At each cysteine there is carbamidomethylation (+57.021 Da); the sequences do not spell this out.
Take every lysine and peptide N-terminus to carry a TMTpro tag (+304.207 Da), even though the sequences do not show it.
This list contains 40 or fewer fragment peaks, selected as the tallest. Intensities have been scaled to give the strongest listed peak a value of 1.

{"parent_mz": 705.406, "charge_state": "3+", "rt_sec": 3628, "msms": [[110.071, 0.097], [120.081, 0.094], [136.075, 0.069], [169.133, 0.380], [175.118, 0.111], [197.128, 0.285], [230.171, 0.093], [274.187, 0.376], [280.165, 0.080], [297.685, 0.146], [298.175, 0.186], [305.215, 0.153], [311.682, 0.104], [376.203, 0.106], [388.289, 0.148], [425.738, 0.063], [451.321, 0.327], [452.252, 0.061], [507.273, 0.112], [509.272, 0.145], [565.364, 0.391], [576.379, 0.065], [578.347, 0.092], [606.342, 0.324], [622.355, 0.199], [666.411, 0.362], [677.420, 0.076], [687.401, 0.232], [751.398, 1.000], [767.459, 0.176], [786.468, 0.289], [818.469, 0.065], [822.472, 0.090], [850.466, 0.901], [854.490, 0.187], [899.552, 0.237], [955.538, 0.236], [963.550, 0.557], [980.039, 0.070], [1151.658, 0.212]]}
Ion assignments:
751.398 → b4
850.466 → b5
963.550 → b6
565.364 → y2
169.133 → PV-CO internal
666.411 → y3
451.321 → y1
786.468 → b5-CH4SO
197.128 → PV internal
899.552 → b6-CH4SO
955.538 → y6
687.401 → b4-CH4SO
1151.658 → y8
622.355 → b3
854.490 → y5
298.175 → PVT internal
767.459 → y4
305.215 → tag ion
509.272 → b2
822.472 → a5
280.165 → PVT-H2O internal
452.252 → b1
Interpretation: M[Oxidation]GLEVIPVTSTTNK
Estimated confidence: very high
Modifications: oxidation on M1; Elemental formula: C80[13C]14H162N18[15N]4O29S; Matched intensity: 75%; Bonds covered: 12 of 13; Protein's organism: Homo sapiens; Precursor neutral mass: 2113.196 Da; Residues the ladder does not order: P7-V8

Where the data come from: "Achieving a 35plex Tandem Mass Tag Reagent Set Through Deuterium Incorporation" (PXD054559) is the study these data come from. The specimen is from Homo sapiens. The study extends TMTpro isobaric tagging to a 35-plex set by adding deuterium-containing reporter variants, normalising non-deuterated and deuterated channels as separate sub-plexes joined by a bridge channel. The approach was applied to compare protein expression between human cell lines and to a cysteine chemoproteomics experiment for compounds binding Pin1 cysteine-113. Conditions of this sample: material: cells. The peptides result from digestion with trypsin. Fragmented using HCD.